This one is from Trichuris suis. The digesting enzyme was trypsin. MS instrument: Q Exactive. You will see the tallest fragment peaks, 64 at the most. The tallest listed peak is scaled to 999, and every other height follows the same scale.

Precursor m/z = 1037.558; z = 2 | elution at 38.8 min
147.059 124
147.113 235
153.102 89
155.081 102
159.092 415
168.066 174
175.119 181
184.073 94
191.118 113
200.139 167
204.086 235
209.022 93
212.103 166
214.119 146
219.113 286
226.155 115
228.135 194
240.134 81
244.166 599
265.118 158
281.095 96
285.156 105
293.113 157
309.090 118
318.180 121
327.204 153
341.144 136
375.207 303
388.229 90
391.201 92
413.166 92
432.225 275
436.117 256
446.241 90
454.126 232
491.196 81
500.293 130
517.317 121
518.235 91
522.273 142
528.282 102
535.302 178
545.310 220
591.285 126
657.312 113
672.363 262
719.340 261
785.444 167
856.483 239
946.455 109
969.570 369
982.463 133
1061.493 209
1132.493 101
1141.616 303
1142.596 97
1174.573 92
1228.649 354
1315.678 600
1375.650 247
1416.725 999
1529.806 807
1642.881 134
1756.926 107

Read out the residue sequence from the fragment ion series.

Precursor: m/z 1037.558; charge: 2+; neutral mass: 2073.101 Da.

y series, read from the C-terminus, starting from water plus a proton (19.018):
y1 175.119: +156.101 = R
y3 388.229: +213.110 = a gap that may be G + R, or N + V (this step gives no order)
y4 535.302: +147.073 = F
y5 672.363: +137.061 = H
y6 785.444: +113.081 = L/I
y7 856.483: +71.039 = A
y8 969.570: +113.087 = L/I
y10 1141.616: +172.046 = a gap that may be D + G (this step gives no order)
y11 1228.649: +87.033 = S
y12 1315.678: +87.029 = S
y13 1416.725: +101.047 = T
y14 1529.806: +113.081 = L/I
y15 1642.881: +113.075 = L/I
y16 1756.926: +114.045 = N
What is left from the last y ion to MH+: 317.18 = residues not identified by this step

b ladder (N-terminus first), start = proton (1.007):
b2 219.113: +218.106 = a gap that may be A + F (this step gives no order)
b3 318.180: +99.067 = V
b4 432.225: +114.045 = N
b5 545.310: +113.085 = L/I

Reading, N- to C-terminus: (218.106 Da)VNLLTSS(172.046 Da)LALHF(213.110 Da)R (unresolved stretches are given as masses). Each L may be isoleucine.

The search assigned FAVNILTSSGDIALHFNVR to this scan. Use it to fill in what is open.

FA accounts for the 218.106 gap (calc. 218.106).
GD accounts for the 172.046 gap (calc. 172.048).
NV accounts for the 213.110 gap (calc. 213.111).
Calculated mass 2073.101 Da; observed 2073.101 Da.

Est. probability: 0.99
Interpreted peaks:
m/z 1416.725: y13+
m/z 1529.806: y14+
m/z 1315.678: y12+
m/z 969.570: y8+
m/z 1228.649: y11+
m/z 1141.616: y10+
m/z 219.113: b2+
m/z 432.225: b4+
m/z 672.363: y5+
m/z 856.483: y7+
m/z 545.310: b5+
m/z 228.135: internal NI
m/z 175.119: y1+
m/z 535.302: y4+
m/z 785.444: y6+
m/z 200.139: internal NI-CO
m/z 327.204: internal VNI
m/z 214.119: internal VN
m/z 1642.881: y15+
m/z 517.317: a5+
m/z 318.180: b3+
m/z 191.118: a2+
m/z 1756.926: y16+
m/z 285.156: internal AVN
m/z 528.282: b5-NH3+
m/z 388.229: y3+